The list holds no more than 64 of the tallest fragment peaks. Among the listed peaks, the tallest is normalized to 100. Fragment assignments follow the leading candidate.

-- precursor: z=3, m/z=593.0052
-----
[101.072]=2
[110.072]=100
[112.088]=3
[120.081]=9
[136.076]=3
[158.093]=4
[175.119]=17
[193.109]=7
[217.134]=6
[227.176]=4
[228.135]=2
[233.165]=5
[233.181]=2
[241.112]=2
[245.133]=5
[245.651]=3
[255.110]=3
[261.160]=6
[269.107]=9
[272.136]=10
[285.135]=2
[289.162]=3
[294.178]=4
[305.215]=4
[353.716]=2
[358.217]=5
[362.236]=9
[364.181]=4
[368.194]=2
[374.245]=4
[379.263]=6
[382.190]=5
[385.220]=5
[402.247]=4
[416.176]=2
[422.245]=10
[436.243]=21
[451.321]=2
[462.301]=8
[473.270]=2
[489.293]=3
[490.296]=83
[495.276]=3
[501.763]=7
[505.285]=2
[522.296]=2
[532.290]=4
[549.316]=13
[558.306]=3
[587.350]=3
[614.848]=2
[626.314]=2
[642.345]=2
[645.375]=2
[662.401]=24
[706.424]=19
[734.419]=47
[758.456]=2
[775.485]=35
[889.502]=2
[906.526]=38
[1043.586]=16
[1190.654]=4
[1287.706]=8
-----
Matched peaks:
| m/z | ion |
|---|---|
| 101.072 | imm Q |
| 110.072 | imm H |
| 112.088 | imm R-NH3 |
| 120.081 | imm F |
| 158.093 | y1-NH3 |
| 175.119 | y1 |
| 227.176 | int. IL |
| 228.135 | int. LN |
| 233.165 | int. LF-CO |
| 241.112 | int. HM-CO |
| 245.133 | int. MI |
| 261.160 | int. LF |
| 269.107 | int. HM |
| 272.136 | y2-NH3 |
| 285.135 | int. FH |
| 289.162 | y2 |
| 305.215 | tag ion |
| 358.217 | int. MIL |
| 362.236 | b1 |
| 374.245 | int. ILF |
| 382.190 | int. PFH |
| 385.220 | y3-NH3 |
| 402.247 | y3 |
| 416.176 | int. FHM |
| 436.243 | b5^2+ |
| 462.301 | a2 |
| 473.270 | b2-NH3 |
| 490.296 | b2 |
| 495.276 | int. HMIL |
| 501.763 | b6^2+ |
| 505.285 | int. MILF |
| 522.296 | y8^2+ |
| 532.290 | y4-NH3 |
| 549.316 | y4 |
| 558.306 | b7^2+ |
| 587.350 | b3 |
| 614.848 | b8^2+ |
| 626.314 | int. PFHMI |
| 645.375 | y5-NH3 |
| 662.401 | y5 |
| 706.424 | a4 |
| 734.419 | b4 |
| 758.456 | y6-NH3 |
| 775.485 | y6 |
| 889.502 | y7-NH3 |
| 906.526 | y7 |
| 1043.586 | y8 |
| 1190.654 | y9 |
| 1287.706 | y10 |
Ranked matches:
- [+304.2071]-GQPFHMILFLNR | 99%
Modifications: a TMTpro tag on the N-terminus; Theoretical neutral mass: 1775.9830 Da; Precursor error: +6.1 ppm; Explained intensity: 91%; Cleavages seen: 11 of 11; From protein: Protein-glutamine gamma-glutamyltransferase K (Tgm1, Q9JLF6); Protein positions: 143-154; Taxon: Mus musculus

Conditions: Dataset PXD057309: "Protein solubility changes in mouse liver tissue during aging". Sample source (organism): Mus musculus. Sample details: run type: fraction series; material: liver; fraction: 22. Protease for the digest: trypsin. Data were collected with HCD fragmentation on Orbitrap Exploris 480.